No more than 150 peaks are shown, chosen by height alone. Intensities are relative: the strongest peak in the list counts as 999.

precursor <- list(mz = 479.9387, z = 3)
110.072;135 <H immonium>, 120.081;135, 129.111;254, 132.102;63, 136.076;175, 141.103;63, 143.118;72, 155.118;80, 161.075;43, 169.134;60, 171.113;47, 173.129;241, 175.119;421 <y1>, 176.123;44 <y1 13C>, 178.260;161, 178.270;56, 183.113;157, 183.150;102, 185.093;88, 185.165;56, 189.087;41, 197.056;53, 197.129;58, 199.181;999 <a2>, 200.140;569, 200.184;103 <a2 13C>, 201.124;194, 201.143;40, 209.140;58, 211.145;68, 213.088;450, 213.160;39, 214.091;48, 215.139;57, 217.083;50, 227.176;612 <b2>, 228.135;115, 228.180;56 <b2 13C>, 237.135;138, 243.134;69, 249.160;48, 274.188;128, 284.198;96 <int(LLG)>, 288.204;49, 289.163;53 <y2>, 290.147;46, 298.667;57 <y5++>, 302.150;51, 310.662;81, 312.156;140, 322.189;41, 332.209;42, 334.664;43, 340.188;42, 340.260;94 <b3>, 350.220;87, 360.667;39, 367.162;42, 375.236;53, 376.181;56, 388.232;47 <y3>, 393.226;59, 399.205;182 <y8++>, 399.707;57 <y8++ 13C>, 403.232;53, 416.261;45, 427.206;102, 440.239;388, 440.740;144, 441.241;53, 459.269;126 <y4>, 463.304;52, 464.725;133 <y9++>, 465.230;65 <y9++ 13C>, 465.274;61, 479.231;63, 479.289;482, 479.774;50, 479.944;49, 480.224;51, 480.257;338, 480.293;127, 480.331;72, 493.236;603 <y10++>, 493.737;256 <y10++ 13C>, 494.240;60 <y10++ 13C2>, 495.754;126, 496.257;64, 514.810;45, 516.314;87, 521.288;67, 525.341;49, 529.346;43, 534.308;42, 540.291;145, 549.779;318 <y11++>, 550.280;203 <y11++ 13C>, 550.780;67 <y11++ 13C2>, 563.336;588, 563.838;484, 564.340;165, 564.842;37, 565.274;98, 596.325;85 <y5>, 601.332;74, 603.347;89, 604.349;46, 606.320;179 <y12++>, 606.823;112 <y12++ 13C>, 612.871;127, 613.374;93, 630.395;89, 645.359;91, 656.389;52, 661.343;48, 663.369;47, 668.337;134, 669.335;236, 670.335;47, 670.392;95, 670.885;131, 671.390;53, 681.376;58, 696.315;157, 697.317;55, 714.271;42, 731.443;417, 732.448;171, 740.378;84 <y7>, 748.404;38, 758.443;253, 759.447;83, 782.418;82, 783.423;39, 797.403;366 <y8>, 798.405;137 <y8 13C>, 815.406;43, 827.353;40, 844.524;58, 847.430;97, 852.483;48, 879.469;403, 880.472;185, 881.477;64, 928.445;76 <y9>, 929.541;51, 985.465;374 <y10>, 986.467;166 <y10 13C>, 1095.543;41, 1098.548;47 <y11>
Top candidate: LLLLGMGGSHAVNR
Reliability: 65%
Alternative assignments: LLLIGMGGSHAVNR, probability 35%
Measured neutral mass: 1436.794 Da
Likely co-fragmented peptide: NILSEPLEIHDR, 3+, precursor 479.26. Ions: 228.14 -> b2, 290.15 -> y2, 427.21 -> y3, 540.29 -> y4, 669.34 -> y5, 782.42 -> y6, 879.47 -> y7, 1095.54 -> y9

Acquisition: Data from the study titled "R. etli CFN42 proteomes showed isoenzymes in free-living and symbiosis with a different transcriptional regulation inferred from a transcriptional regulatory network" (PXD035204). Source species: Rhizobium etli CFN 42. Sample details: strain: CFN42; material: free-living cells; setting: free-living culture; time: 6 h growth; medium: minimal medium with ammonium chloride and succinate. The enzyme used for digestion was trypsin. The mass spectrometer used was LTQ, with HCD as the fragmentation method.